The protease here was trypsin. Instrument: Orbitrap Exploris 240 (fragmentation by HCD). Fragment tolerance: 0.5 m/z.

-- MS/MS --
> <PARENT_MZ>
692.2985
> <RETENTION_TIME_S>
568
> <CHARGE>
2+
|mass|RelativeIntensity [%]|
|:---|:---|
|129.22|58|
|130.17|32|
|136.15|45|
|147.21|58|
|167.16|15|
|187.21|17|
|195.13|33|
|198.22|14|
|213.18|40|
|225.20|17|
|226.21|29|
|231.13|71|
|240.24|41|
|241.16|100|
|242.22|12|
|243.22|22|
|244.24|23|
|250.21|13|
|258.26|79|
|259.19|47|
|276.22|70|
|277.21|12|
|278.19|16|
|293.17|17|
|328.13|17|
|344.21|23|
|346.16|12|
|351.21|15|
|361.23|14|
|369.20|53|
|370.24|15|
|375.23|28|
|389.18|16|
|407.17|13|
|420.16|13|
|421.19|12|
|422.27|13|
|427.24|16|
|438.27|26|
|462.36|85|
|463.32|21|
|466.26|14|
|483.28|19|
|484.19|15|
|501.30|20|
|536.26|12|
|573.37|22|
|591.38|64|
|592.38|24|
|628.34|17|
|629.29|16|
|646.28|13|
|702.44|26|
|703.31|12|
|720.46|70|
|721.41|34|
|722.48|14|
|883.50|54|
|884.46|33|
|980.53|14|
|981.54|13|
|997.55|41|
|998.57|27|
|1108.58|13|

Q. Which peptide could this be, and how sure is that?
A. EEQNYEESVEK
P(correct): 0.99

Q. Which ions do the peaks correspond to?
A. y1 = 147.21, y2 = 276.22, y3 = 375.23, y4 = 462.36, y5 = 591.38, y6 = 720.46, y7 = 883.50, y8 = 997.55, b4 = 501.30, y1-H2O = 129.22, y2-H2O = 258.26, y5-H2O = 573.37, y6-H2O = 702.44, y8-NH3 = 980.53, b2-H2O = 241.16, b3-H2O = 369.20, b4-H2O = 483.28, b5-H2O = 646.28, a2 = 231.13, b9 or y9-NH3 = 1108.58, imm. Y = 136.15, y4 isotope = 463.32, y5 isotope = 592.38, y6-H2O isotope = 703.31, y6 isotope = 721.41, y7 isotope = 884.46, y8 isotope = 998.57

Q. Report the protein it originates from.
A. Endoplasmic reticulum junction formation protein lunapark (410702, A0A7M7R4X6), residues 387 to 397.

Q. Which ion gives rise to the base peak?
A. m/z 241.16, ion b2-H2O, the first 2 residues (EE), charge 1+ after loss of water.